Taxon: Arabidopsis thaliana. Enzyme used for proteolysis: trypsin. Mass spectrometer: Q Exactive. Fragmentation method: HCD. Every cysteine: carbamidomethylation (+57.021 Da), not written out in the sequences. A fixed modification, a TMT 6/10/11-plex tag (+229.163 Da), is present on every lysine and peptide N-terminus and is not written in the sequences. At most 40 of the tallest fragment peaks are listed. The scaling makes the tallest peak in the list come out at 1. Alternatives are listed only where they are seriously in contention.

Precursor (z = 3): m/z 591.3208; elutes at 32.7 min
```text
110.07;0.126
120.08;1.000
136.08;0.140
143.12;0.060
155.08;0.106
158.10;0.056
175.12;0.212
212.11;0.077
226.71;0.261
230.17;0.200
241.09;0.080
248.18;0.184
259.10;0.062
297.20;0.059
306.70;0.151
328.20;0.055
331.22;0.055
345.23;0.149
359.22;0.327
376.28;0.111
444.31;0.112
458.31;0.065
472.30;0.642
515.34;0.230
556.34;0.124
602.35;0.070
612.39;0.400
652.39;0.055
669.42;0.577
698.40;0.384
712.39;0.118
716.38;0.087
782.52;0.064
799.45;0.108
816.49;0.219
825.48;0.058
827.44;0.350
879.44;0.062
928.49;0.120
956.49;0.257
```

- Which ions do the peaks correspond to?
  m/z 175.12: y1 +R
m/z 345.23: y3 +GI
m/z 458.31: y4 +I
m/z 515.34: y5 +G
m/z 612.39: y6 +P
m/z 306.70: y6²⁺
m/z 669.42: y7 +G
m/z 816.49: y8 +F
m/z 359.22: b1 +E
m/z 472.30: b2 +L
m/z 698.40: b4 +PE
m/z 827.44: b5 +E
m/z 956.49: b6 +E
m/z 158.10: y1-NH3
m/z 328.20: y3-NH3
m/z 652.39: y7-NH3
m/z 331.22: a1
m/z 444.31: a2
m/z 799.45: a5
m/z 928.49: a6
m/z 155.08: int(GP)
m/z 212.11: int(GPG)
m/z 241.09: int(EE-H2O)
m/z 259.10: int(EE)
m/z 120.08: imm F
m/z 230.17: cleaved tag

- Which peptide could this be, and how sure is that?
  ELPEEEFGPGIGIR
Probability correct: 90%

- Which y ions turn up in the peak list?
  y1, y3, y4, y5, y6, y7 and y8.

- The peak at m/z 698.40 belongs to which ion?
  The peak at m/z 698.40 is the ion b4, which here means the first 4 residues (ELPE), charge 1+.